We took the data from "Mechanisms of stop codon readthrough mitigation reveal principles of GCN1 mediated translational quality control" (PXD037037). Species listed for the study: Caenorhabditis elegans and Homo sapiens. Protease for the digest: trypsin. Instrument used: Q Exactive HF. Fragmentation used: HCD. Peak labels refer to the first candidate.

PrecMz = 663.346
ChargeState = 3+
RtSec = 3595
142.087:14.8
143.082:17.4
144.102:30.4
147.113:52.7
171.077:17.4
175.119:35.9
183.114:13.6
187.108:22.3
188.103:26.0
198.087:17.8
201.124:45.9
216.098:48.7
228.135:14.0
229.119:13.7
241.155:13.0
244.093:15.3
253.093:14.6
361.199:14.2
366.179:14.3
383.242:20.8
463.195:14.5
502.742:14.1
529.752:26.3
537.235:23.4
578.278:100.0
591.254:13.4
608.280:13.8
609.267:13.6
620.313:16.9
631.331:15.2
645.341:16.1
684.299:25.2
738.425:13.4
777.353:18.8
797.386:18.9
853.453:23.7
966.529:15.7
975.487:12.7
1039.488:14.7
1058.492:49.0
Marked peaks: 147.11 [y1 +K]; 383.24 [y3 +HV]; 738.43 [y6 +NLQ]; 853.45 [y7 +D]; 966.53 [y8 +L]; 229.12 [b2 +EV]; 366.18 [b3 +H]; 609.27 [b5 +DQ]; 361.20 [y6-17(2+)]; 463.20 [b4-18]; 591.25 [b5-18]; 777.35 [b6-18]; 502.74 [b8-18(2+)]; 201.12 [a2]
Proposed peptides: {"EVHDQK[Carboxymethyl]VQLDNLQHVK": "75%"}